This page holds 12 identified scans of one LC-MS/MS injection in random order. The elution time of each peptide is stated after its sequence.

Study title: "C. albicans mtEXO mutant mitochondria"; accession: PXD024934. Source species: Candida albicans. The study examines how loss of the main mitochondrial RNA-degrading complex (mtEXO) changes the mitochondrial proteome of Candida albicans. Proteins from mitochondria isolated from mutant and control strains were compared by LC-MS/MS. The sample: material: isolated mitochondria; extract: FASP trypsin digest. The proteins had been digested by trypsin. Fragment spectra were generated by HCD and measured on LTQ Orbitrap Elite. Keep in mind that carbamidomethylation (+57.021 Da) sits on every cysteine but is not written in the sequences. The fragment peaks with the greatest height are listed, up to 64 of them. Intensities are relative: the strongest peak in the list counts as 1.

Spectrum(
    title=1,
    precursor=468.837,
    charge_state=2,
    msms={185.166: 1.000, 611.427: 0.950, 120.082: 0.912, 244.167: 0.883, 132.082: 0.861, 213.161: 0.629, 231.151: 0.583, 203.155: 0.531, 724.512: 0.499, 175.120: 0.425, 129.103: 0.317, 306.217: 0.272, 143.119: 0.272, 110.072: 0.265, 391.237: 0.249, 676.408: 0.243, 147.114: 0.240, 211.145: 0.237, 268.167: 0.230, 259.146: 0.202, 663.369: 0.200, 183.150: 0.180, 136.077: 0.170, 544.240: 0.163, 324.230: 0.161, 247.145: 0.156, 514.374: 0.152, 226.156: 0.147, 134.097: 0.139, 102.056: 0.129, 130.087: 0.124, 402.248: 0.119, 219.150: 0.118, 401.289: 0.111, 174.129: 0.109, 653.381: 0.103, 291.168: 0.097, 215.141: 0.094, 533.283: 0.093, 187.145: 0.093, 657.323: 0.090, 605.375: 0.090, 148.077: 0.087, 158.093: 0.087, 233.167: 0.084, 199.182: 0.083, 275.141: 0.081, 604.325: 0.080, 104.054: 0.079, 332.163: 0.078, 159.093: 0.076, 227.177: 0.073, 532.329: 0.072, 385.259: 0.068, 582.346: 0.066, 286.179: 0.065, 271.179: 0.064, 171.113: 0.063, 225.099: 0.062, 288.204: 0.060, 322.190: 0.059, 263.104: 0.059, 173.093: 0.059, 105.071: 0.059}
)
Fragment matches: 175.120 [y1+] | 288.204 [y2+] | 401.289 [y3+] | 514.374 [y4+] | 611.427 [y5+] | 306.217 [y5++] | 724.512 [y6+] | 213.161 [b2+] | 158.093 [y1-NH3+] | 271.179 [y2-NH3+] | 185.166 [a2+] | 324.230 [internal ILP]
Plausible peptides:
1. VILPLIIR	99%
RT (min): 116.9

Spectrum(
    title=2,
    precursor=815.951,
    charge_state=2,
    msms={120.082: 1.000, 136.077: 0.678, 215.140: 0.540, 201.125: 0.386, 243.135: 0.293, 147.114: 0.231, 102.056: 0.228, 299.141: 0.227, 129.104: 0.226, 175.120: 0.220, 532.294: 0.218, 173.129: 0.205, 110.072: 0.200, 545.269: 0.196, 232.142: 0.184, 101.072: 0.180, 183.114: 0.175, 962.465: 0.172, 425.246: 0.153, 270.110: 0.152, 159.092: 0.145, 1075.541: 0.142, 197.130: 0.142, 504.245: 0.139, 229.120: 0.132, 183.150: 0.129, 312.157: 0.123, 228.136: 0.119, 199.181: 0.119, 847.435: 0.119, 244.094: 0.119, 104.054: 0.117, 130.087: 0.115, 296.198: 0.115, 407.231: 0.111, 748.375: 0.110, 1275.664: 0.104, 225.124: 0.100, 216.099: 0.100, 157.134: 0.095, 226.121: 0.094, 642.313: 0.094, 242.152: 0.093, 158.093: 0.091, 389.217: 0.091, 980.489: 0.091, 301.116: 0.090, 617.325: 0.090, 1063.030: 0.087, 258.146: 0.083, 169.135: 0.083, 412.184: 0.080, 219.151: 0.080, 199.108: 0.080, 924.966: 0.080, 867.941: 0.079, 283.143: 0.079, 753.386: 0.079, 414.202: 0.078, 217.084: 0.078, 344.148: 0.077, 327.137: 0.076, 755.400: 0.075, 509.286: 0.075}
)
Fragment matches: 147.114 [y1+] | 389.217 [y3+] | 504.245 [y4+] | 617.325 [y5+] | 748.375 [y6+] | 847.435 [y7+] | 962.465 [y8+] | 1075.541 [y9+] | 1275.664 [y11+] | 243.135 [b2+] | 129.104 [y1-H2O+] | 130.087 [y1-NH3+] | 258.146 [y2-NH3+] | 225.124 [b2-H2O+] | 425.246 [b4-H2O+] | 102.056 [a1+] | 215.140 [a2+] | 101.072 [immonium Q] | 104.054 [immonium M]
Plausible peptides:
1. EILSLIDVMLDNQK	90%
RT (min): 164.3

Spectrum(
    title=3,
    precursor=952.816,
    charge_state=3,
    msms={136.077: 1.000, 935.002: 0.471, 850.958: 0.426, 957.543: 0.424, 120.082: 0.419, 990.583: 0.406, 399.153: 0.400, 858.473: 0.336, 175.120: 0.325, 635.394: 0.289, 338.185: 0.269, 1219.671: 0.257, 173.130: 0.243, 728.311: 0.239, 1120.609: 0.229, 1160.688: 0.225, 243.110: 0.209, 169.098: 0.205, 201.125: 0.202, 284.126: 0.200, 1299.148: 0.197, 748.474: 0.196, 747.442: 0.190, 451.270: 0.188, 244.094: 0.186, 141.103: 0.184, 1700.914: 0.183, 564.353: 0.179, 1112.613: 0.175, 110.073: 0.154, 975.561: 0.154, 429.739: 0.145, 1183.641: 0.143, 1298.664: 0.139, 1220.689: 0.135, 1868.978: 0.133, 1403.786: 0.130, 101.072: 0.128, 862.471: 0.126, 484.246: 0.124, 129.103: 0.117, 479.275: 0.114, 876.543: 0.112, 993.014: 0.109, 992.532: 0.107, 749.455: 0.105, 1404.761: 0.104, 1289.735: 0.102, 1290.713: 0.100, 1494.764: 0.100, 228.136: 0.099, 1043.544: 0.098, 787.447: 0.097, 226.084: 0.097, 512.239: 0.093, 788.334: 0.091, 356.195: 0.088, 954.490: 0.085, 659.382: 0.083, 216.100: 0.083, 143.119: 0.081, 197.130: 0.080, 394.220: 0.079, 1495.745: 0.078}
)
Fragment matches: 175.120 [y1+] | 338.185 [y2+] | 451.270 [y3+] | 564.353 [y4+] | 635.394 [y5+] | 748.474 [y6+] | 876.543 [y7+] | 990.583 [y8+] | 1160.688 [y10+] | 1289.735 [y11+] | 1403.786 [y12+] | 201.125 [b2+] | 173.130 [a2+] | 356.195 [internal INQ] | 101.072 [immonium Q] | 120.082 [immonium F] | 136.077 [immonium Y]
Plausible peptides:
1. SLTNENEINQFYNEGINQLALLYR	99%
RT (min): 171.4

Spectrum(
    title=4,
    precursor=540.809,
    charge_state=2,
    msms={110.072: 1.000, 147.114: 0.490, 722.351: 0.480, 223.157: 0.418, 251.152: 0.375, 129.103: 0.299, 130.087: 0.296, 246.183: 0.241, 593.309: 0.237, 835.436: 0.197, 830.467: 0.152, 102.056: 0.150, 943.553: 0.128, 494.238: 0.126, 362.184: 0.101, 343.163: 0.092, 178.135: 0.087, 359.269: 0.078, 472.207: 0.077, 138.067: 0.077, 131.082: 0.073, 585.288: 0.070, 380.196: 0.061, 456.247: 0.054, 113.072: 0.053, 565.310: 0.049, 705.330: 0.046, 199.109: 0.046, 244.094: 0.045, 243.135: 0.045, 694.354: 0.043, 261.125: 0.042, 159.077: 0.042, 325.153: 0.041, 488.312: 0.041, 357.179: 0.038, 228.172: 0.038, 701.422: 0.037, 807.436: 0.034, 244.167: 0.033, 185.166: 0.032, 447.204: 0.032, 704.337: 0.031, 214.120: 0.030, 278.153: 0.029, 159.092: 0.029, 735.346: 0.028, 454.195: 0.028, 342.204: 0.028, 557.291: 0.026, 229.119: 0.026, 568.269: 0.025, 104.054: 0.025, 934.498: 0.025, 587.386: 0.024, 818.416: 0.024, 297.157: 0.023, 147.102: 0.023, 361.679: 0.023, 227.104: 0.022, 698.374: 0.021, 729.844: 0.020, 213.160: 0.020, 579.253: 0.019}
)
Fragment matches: 147.114 [y1+] | 246.183 [y2+] | 359.269 [y3+] | 488.312 [y4+] | 587.386 [y5+] | 701.422 [y6+] | 830.467 [y7+] | 943.553 [y8+] | 251.152 [b2+] | 380.196 [b3+] | 494.238 [b4+] | 593.309 [b5+] | 297.157 [b5++] | 722.351 [b6+] | 361.679 [b6++] | 835.436 [b7+] | 934.498 [b8+] | 129.103 [y1-H2O+] | 130.087 [y1-NH3+] | 228.172 [y2-H2O+] | 362.184 [b3-H2O+] | 704.337 [b6-H2O+] | 705.330 [b6-NH3+] | 818.416 [b7-NH3+] | 223.157 [a2+] | 565.310 [a5+] | 694.354 [a6+] | 807.436 [a7+] | 185.166 [internal IV-CO] | 213.160 [internal IV] | 214.120 [internal NV] | 229.119 [internal VE] | 243.135 [internal LE] | 244.094 [internal EN] | 325.153 [internal ENV-H2O] | 342.204 [internal VEI] | 343.163 [internal ENV] | 357.179 [internal LEN] | 456.247 [internal LENV] | 472.207 [internal ENVE] | 102.056 [immonium E] | 110.072 [immonium H]
Plausible peptides:
1. HLENVEIVK	99%
RT (min): 38.8

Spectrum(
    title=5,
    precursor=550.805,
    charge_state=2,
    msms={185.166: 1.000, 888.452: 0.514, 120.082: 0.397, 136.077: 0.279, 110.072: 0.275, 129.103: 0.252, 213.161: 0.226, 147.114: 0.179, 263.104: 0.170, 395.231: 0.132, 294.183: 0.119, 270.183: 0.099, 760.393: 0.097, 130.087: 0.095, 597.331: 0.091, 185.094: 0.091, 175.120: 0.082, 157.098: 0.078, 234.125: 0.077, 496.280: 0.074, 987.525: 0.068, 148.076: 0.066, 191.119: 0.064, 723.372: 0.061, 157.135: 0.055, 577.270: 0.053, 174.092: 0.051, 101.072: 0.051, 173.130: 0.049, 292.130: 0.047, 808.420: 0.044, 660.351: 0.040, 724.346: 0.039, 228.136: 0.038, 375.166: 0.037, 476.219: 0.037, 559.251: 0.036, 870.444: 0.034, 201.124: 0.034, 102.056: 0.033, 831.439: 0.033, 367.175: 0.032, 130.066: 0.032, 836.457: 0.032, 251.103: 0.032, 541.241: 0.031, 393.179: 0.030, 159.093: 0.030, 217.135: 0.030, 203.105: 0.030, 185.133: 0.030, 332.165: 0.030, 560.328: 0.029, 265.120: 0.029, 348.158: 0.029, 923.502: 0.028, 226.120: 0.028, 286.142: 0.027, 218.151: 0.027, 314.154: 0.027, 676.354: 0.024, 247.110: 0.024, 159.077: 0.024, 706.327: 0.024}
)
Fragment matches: 147.114 [y1+] | 294.183 [y2+] | 395.231 [y3+] | 496.280 [y4+] | 597.331 [y5+] | 760.393 [y6+] | 888.452 [y8+] | 987.525 [y9+] | 213.161 [b2+] | 270.183 [b3+] | 129.103 [y1-H2O+] | 130.087 [y1-NH3+] | 870.444 [y8-H2O+] | 185.166 [a2+] | 157.098 [internal VG] | 185.094 [internal TT-H2O] | 203.105 [internal TT] | 228.136 [internal VGA] | 247.110 [internal YT-H2O] | 265.120 [internal YT] | 292.130 [internal GAY] | 393.179 [internal GAYT] | 120.082 [immonium F] | 136.077 [immonium Y]
Plausible peptides:
1. LVGAYTTTFK	99%
RT (min): 59.5

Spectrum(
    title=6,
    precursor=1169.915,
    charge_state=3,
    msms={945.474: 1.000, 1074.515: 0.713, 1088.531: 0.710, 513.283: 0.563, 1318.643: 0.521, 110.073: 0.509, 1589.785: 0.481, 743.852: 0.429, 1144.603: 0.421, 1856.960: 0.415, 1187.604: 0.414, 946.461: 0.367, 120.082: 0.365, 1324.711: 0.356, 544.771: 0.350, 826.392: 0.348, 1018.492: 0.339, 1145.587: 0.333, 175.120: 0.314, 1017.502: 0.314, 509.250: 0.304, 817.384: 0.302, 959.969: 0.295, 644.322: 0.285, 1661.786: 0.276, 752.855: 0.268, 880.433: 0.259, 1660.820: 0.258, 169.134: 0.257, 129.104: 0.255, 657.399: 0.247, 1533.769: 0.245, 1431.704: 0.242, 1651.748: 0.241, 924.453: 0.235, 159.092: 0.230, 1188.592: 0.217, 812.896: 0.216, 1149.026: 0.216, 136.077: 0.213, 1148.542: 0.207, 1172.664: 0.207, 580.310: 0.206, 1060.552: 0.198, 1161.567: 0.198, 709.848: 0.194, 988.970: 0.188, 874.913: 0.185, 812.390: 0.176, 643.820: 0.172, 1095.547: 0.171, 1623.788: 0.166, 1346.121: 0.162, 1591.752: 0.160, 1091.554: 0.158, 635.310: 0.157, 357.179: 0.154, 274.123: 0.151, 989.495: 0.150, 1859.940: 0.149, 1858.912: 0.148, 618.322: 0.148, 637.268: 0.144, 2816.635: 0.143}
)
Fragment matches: 175.120 [y1+] | 618.322 [y5+] | 945.474 [y8+] | 1074.515 [y9+] | 1187.604 [y10+] | 1318.643 [y11+] | 1431.704 [y12+] | 1589.785 [y14+] | 1660.820 [y15+] | 1856.960 [y17+] | 513.283 [b4+] | 880.433 [b7+] | 1017.502 [b8+] | 509.250 [b8++] | 1088.531 [b9+] | 544.771 [b9++] | 643.820 [b11++] | 752.855 [b13++] | 1651.748 [b14+] | 826.392 [b14++] | 874.913 [b15++] | 924.453 [b16++] | 959.969 [b17++] | 1095.547 [b20++] | 635.310 [b11-NH3++] | 743.852 [b13-H2O++] | 817.384 [b14-H2O++] | 989.495 [a8+] | 1623.788 [a14+] | 357.179 [internal LQD] | 110.073 [immonium H] | 120.082 [immonium F] | 136.077 [immonium Y]
Plausible peptides:
1. RLQDYGFHAPTMSFPVAGTLMIEPTESENLR	99%
RT (min): 137.6

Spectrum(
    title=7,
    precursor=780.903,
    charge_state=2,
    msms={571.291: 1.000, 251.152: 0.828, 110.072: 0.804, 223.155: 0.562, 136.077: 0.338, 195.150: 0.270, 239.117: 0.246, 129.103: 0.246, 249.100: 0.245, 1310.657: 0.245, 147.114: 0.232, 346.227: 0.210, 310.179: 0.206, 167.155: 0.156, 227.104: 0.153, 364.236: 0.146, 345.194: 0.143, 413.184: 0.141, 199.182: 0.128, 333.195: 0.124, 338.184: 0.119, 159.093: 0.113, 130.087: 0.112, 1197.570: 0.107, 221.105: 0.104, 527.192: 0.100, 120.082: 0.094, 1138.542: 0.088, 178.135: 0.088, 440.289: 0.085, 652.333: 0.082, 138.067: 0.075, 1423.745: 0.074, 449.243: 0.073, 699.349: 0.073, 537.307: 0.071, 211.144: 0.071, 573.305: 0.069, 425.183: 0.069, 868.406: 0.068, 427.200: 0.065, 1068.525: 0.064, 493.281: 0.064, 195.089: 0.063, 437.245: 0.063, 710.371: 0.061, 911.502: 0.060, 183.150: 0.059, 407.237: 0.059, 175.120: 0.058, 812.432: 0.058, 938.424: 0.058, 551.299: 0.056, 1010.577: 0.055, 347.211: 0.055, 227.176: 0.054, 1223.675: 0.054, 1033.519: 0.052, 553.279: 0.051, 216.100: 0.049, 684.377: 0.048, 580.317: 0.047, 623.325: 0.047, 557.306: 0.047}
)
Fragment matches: 147.114 [y1+] | 310.179 [y2+] | 537.307 [y4+] | 652.333 [y5+] | 868.406 [y7+] | 1068.525 [y9+] | 1197.570 [y10+] | 1310.657 [y11+] | 1423.745 [y12+] | 251.152 [b2+] | 364.236 [b3+] | 493.281 [b4+] | 580.317 [b5+] | 1138.542 [b10+] | 129.103 [y1-H2O+] | 130.087 [y1-NH3+] | 346.227 [b3-H2O+] | 223.155 [a2+] | 199.182 [internal LI-CO] | 227.176 [internal LI] | 110.072 [immonium H] | 136.077 [immonium Y]
Plausible peptides:
1. HLIESITDDNLYK	99%
RT (min): 75.5

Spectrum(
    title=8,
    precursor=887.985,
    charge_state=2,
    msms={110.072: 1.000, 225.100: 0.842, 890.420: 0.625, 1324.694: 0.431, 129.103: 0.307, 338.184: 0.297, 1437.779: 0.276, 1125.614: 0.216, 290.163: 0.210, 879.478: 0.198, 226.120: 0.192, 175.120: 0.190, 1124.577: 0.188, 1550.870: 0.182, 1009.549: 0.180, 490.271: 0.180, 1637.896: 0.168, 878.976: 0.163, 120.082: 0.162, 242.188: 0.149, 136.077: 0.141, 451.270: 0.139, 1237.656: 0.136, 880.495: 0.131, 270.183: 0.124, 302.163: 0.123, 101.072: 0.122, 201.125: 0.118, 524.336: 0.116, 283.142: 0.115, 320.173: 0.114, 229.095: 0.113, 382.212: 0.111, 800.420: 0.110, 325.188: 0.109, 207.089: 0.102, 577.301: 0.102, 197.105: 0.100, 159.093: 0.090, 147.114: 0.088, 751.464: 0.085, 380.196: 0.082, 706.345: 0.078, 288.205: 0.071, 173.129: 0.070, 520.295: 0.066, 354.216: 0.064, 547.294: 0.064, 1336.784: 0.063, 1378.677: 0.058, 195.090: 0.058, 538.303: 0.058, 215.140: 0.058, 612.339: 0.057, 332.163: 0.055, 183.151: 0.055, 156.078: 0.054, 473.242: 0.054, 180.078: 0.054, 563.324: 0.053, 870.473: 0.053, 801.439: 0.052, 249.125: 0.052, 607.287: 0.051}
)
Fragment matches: 175.120 [y1+] | 288.205 [y2+] | 524.336 [y4+] | 751.464 [y6+] | 1009.549 [y8+] | 1124.577 [y9+] | 1237.656 [y10+] | 1324.694 [y11+] | 1437.779 [y12+] | 1550.870 [y13+] | 1637.896 [y14+] | 225.100 [b2+] | 338.184 [b3+] | 451.270 [b4+] | 538.303 [b5+] | 207.089 [b2-H2O+] | 320.173 [b3-H2O+] | 520.295 [b5-H2O+] | 197.105 [a2+] | 878.976 [prec-H2O++] | 173.129 [internal SI-CO] | 201.125 [internal SI] | 110.072 [immonium H] | 879.478 [prec-H2O++ isotope]
Plausible peptides:
1. HSILSLDEENIHVIR	99%
RT (min): 84.0

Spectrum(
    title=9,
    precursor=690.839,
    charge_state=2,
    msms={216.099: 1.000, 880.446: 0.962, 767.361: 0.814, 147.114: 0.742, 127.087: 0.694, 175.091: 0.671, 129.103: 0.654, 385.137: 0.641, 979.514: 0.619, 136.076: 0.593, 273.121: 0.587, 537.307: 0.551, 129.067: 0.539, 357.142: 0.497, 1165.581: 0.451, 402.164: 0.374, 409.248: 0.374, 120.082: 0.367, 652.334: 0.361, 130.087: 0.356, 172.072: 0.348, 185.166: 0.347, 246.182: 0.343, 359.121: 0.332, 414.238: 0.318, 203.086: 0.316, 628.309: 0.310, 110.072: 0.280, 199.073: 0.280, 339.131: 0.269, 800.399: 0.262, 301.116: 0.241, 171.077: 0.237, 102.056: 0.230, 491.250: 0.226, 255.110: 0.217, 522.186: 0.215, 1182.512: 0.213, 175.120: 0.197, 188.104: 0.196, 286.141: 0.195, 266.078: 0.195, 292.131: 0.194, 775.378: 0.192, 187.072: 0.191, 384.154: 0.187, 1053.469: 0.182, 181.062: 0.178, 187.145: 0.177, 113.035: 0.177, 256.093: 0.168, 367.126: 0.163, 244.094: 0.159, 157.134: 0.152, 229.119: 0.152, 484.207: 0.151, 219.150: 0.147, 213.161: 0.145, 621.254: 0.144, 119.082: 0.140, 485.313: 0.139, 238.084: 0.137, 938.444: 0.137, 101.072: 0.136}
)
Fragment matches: 147.114 [y1+] | 246.182 [y2+] | 409.248 [y3+] | 537.307 [y5+] | 652.334 [y6+] | 767.361 [y7+] | 880.446 [y8+] | 979.514 [y9+] | 1165.581 [y11+] | 216.099 [b2+] | 273.121 [b3+] | 402.164 [b4+] | 129.103 [y1-H2O+] | 130.087 [y1-NH3+] | 199.073 [b2-NH3+] | 255.110 [b3-H2O+] | 256.093 [b3-NH3+] | 384.154 [b4-H2O+] | 385.137 [b4-NH3+] | 484.207 [b5-NH3+] | 188.104 [a2+] | 101.072 [internal GA-CO] | 129.067 [internal GA] | 172.072 [internal NG] | 185.166 [internal VI-CO] | 187.072 [internal GE] | 213.161 [internal VI] | 229.119 [internal EV] | 244.094 [internal DGA] | 286.141 [internal GEV] | 292.131 [internal GAY] | 301.116 [internal NGE] | 359.121 [internal DDGA] | 102.056 [immonium E] | 136.076 [immonium Y]
Plausible peptides:
1. TNGEVIDDGAYVK	99%
RT (min): 53.2

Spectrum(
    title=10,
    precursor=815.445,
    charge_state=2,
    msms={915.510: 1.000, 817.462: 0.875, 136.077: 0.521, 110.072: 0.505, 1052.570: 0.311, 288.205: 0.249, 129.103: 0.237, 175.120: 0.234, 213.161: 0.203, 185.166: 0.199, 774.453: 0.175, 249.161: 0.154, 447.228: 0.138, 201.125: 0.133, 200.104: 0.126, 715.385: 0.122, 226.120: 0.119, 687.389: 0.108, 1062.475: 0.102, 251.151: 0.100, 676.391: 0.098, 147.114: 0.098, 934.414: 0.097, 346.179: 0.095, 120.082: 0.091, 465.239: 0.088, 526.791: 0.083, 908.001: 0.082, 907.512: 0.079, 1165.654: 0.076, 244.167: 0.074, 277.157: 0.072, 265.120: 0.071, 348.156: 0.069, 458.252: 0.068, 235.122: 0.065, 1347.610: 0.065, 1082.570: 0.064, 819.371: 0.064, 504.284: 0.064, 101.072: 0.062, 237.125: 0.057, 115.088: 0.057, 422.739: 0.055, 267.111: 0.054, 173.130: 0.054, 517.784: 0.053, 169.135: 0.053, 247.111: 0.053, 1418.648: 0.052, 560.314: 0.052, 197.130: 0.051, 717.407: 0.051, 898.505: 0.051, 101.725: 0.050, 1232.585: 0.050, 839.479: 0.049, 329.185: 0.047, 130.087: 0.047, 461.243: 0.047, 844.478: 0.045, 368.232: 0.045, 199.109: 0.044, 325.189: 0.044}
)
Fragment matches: 175.120 [y1+] | 288.205 [y2+] | 717.407 [y6+] | 915.510 [y8+] | 458.252 [y8++] | 1052.570 [y9+] | 526.791 [y9++] | 1165.654 [y10+] | 201.125 [b2+] | 465.239 [b4+] | 715.385 [b6+] | 368.232 [y3-NH3+] | 517.784 [y9-H2O++] | 346.179 [b3-H2O+] | 447.228 [b4-H2O+] | 560.314 [b5-H2O+] | 173.130 [a2+] | 687.389 [a6+] | 199.109 [internal PT] | 235.122 [internal HP] | 237.125 [internal TY-CO] | 247.111 [internal TY-H2O] | 251.151 [internal LH] | 265.120 [internal TY] | 325.189 [internal NPI] | 110.072 [immonium H] | 120.082 [immonium F] | 136.077 [immonium Y]
Plausible peptides:
1. VTYTLHPTFANPIR	99%
Another precursor seems to contribute: VLADGIQDAEDLSER [z=2] - 213.161 [b2+] | 504.284 [y4+] | 934.414 [y8+] | 1062.475 [y9+] | 1232.585 [y11+] | 1347.610 [y12+] | 1418.648 [y13+]
RT (min): 82.1

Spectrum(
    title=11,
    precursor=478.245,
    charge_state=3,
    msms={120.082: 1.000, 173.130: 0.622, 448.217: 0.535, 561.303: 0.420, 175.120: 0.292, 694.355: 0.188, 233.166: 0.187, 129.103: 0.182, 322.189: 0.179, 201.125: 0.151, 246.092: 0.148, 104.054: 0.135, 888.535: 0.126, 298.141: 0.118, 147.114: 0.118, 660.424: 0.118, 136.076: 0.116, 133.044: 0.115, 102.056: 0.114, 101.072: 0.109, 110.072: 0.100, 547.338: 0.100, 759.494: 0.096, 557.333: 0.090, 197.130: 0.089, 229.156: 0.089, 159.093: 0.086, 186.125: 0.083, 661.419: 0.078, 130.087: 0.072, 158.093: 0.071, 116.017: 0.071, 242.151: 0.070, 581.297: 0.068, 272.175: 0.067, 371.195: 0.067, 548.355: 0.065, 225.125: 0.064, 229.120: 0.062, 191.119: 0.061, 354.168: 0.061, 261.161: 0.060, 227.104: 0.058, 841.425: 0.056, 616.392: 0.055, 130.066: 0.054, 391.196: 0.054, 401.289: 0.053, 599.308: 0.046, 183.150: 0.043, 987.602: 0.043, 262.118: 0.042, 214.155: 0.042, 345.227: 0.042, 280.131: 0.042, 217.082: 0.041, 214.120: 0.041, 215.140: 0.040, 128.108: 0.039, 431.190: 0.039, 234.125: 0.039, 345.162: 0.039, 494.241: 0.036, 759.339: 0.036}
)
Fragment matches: 175.120 [y1+] | 391.196 [y3+] | 448.217 [y4+] | 561.303 [y5+] | 242.151 [b2+] | 371.195 [b3+] | 599.308 [b5+] | 759.339 [b6+] | 158.093 [y1-NH3+] | 431.190 [y4-NH3+] | 225.125 [b2-NH3+] | 354.168 [b3-NH3+] | 581.297 [b5-H2O+] | 101.072 [a1+] | 214.155 [a2+] | 102.056 [immonium E] | 133.044 [immonium C(cam)]
Plausible peptides:
1. QLELDCILGSER	99%
Another precursor seems to contribute: SIMNVEVLFKPR [z=3] - 201.125 [b2+] | 272.175 [y2+] | 547.338 [y4+] | 660.424 [y5+] | 759.494 [y6+] | 888.535 [y7+] | 987.602 [y8+]
RT (min): 110.7

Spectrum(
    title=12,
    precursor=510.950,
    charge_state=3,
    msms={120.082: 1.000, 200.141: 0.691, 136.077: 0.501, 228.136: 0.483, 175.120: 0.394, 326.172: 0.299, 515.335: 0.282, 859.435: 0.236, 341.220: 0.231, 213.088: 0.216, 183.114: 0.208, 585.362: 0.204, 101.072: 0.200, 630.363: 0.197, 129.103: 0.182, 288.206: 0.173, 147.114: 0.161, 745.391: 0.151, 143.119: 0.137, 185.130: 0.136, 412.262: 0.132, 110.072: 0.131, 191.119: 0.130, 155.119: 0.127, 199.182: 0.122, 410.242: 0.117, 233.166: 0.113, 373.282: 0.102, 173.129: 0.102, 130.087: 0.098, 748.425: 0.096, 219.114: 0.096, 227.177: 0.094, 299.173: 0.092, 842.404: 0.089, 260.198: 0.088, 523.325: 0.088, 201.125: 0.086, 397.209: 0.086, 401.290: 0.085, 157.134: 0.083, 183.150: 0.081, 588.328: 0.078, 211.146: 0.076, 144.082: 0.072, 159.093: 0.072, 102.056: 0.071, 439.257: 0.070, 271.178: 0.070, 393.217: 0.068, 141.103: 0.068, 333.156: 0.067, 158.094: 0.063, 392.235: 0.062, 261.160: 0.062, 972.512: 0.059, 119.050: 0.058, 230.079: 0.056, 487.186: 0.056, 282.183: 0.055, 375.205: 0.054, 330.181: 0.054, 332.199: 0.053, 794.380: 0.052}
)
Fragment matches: 175.120 [y1+] | 288.206 [y2+] | 401.290 [y3+] | 515.335 [y4+] | 630.363 [y5+] | 745.391 [y6+] | 859.435 [y7+] | 972.512 [y8+] | 228.136 [b2+] | 341.220 [b3+] | 412.262 [b4+] | 158.094 [y1-NH3+] | 271.178 [y2-NH3+] | 842.404 [y7-NH3+] | 200.141 [a2+] | 157.134 [internal IA-CO] | 185.130 [internal IA] | 191.119 [internal AF-CO] | 199.182 [internal LI-CO] | 219.114 [internal AF] | 227.177 [internal LI] | 230.079 [internal ND] | 233.166 [internal FL-CO] | 261.160 [internal FL] | 332.199 [internal IAF] | 375.205 [internal FLN] | 120.082 [immonium F]
Plausible peptides:
1. NLIAFLNDDNLIR	99%
RT (min): 143.6